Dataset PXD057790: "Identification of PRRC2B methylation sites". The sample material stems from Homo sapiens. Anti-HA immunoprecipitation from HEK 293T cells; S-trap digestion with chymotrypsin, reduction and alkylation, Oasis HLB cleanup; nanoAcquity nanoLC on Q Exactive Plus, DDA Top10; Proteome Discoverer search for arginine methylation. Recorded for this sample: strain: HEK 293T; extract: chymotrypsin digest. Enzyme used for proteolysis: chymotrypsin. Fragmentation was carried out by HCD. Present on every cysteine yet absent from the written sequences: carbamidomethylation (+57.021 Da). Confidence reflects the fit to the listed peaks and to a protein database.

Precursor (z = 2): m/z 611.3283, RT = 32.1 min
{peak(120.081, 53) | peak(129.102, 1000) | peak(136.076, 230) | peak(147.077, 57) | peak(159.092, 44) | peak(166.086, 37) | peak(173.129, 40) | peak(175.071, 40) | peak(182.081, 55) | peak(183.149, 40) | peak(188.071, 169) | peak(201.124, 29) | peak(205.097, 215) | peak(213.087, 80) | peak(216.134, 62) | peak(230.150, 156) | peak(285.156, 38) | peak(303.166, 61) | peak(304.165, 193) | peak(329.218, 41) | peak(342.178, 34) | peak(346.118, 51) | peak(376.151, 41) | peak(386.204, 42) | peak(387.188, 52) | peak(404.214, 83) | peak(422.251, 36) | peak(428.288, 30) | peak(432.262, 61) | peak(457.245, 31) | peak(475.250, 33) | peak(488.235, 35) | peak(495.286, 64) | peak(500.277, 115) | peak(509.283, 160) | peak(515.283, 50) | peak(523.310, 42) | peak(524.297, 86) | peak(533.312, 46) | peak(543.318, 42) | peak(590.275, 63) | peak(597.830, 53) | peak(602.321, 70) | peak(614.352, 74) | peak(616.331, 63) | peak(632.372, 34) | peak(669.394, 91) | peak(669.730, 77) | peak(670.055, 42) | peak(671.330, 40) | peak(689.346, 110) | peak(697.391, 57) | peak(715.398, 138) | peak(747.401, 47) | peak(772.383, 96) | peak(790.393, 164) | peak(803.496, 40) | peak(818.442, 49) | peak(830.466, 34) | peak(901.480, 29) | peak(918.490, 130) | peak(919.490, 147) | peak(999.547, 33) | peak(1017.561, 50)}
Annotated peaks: 205.097 -> y_1; 304.165 -> y_2; 432.262 -> y_3; 533.312 -> y_4; 632.372 -> y_5; 747.401 -> y_6; 818.442 -> y_7; 919.490 -> y_8; 524.297 -> y_9 2+; 175.071 -> b_2; 303.166 -> b_3; 404.214 -> b_4; 475.250 -> b_5; 590.275 -> b_6; 689.346 -> b_7; 790.393 -> b_8; 918.490 -> b_9; 1017.561 -> b_10; 509.283 -> b_10 2+; 515.283 -> y_9-H2O 2+; 285.156 -> b_3-H2O; 386.204 -> b_4-H2O; 387.188 -> b_4-NH3; 457.245 -> b_5-H2O; 671.330 -> b_7-H2O; 772.383 -> b_8-H2O; 999.547 -> b_10-H2O; 500.277 -> b_10-H2O 2+; 147.077 -> a_2; 602.321 -> parent-H2O 2+; 173.129 -> int. VT-CO; 201.124 -> int. VT; 216.134 -> int. SK; 230.150 -> int. KT; 329.218 -> int. VTK; 428.288 -> int. VTKV; 159.092 -> imm. W
Best candidate: SSKTADVTKVW
ID confidence: 99%
Other possibilities: none found
PTMs: none
Calculated monoisotopic mass: 1220.6401 Da
Bond coverage: 9 of 10
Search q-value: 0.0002
Taxon: Homo sapiens
Precursor neutral mass: 1220.642 Da